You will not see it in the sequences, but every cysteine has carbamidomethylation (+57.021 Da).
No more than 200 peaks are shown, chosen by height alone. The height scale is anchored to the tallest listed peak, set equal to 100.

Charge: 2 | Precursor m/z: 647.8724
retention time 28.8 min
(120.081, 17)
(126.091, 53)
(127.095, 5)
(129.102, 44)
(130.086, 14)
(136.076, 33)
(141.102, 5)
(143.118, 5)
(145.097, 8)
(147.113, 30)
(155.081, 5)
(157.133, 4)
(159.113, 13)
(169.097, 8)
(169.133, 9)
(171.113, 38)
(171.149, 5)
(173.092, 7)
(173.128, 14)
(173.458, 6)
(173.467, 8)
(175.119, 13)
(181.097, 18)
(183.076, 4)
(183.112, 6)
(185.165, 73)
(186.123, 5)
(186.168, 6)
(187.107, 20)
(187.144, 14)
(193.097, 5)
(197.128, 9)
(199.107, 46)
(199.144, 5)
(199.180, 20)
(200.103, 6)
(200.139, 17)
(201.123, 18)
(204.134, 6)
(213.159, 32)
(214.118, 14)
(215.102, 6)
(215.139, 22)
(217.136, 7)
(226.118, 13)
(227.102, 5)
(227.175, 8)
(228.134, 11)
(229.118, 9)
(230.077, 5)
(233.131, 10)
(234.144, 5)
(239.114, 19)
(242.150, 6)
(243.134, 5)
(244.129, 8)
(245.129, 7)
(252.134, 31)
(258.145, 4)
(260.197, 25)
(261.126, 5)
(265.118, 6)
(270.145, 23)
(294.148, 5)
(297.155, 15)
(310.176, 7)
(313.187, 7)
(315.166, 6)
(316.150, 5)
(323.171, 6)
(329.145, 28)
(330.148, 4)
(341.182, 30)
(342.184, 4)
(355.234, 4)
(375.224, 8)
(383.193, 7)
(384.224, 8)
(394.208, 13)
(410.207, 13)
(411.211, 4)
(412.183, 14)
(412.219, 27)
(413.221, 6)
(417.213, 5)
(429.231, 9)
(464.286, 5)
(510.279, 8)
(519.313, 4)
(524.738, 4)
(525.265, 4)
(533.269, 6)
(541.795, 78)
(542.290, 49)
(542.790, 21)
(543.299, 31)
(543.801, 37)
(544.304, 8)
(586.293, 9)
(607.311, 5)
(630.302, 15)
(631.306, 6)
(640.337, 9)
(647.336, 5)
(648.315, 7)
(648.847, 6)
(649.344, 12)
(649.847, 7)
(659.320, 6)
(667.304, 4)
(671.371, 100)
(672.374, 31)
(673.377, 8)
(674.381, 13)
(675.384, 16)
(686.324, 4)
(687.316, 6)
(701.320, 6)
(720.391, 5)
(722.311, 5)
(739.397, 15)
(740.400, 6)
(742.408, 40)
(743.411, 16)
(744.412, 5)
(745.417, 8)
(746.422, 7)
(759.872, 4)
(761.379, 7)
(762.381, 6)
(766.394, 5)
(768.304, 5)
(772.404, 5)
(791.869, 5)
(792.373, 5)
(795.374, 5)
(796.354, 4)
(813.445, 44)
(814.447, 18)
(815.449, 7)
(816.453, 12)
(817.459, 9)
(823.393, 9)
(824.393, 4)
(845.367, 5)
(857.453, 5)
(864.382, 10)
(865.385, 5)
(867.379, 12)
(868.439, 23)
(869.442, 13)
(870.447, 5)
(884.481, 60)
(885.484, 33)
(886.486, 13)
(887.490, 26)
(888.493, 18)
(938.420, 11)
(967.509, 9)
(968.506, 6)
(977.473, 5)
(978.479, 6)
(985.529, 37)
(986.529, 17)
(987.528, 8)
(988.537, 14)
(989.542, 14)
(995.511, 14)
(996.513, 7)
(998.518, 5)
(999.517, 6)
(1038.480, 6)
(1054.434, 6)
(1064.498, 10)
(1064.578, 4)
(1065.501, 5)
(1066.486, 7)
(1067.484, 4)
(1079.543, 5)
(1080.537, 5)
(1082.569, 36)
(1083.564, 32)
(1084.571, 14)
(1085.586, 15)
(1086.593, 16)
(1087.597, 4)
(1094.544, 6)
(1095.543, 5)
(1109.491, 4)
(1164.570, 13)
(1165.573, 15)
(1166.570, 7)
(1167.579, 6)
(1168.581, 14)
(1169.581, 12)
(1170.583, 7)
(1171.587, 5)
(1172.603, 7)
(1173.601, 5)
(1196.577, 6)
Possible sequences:
1. VLPTAAAPAQDLK 99%
Formula: C58H99N15O18; Monoisotopic mass: 1293.7293 Da; Order not shown by the fragments: V1-L2, P8-Q10
Assignments: 671.371: y6, 541.795: y11 2+, 185.165: a2, 884.481: y9, 129.102: y1-H2O, 813.445: y8, 742.408: y7, 985.529: y10, 885.484: y9 isotope, 213.159: b2, 252.134: int(PTA-H2O), 672.374: y6 isotope, 341.182: int(PTAA), 147.113: y1, 412.219: int(PTAAA), 260.197: y2, 270.145: int(PTA), 814.447: y8 isotope, 986.529: y10 isotope, 743.411: y7 isotope, 297.155: int(PAQ), 130.086: y1-NH3, 214.118: int(AAA), 412.183: int(PAQD), 226.118: int(TAA-H2O), 886.486: y9 2nd isotope, 673.377: y6 2nd isotope, 244.129: int(TAA), 375.224: y3, 987.528: y10 2nd isotope, 815.449: y8 2nd isotope, 315.166: int(TAAA), 413.221: int(PTAAA) isotope, 186.168: a2 isotope, 744.412: y7 2nd isotope, 464.286: b5-H2O, 342.184: int(PTAA) isotope, 525.265: int(PAQDL), 1064.578: y11-H2O

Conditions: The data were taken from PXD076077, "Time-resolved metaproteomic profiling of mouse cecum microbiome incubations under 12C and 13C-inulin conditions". Digestion protease: trypsin. Tandem mass spectra were obtained on Orbitrap Fusion by means of HCD fragmentation.